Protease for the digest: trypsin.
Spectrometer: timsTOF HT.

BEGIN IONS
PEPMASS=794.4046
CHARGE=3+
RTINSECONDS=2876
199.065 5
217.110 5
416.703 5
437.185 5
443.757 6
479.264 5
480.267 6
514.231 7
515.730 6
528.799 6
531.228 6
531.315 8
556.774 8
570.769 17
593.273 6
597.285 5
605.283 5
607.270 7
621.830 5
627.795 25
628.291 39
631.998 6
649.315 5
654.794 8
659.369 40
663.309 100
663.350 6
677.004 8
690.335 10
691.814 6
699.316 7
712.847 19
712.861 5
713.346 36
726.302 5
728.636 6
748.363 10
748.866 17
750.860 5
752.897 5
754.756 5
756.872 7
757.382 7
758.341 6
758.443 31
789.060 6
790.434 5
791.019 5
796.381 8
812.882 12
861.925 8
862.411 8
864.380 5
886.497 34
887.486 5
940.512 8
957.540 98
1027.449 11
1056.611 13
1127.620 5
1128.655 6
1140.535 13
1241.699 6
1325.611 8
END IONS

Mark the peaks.
443.76 y8(2+) | 479.26 y9(2+) | 514.23 b8(2+) | 528.80 y10(2+) | 531.32 y5 | 570.77 b9(2+) | 627.80 b10(2+) | 628.29 b10(2+)+i | 654.79 b11-NH3(2+) | 659.37 y6 | 663.31 b11(2+) | 712.85 b12(2+) | 748.36 b13(2+) | 748.87 b13(2+)+i | 758.44 y7 | 861.93 b15(2+) | 864.38 b7 | 886.50 y8 | 940.51 y9-NH3 | 957.54 y9 | 1027.45 b8 | 1056.61 y10 | 1127.62 y11 | 1140.54 b9 | 1241.70 y12 | 1325.61 b11

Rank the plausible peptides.
  YVNDRSEYINAVAQVQEAALK [0.99]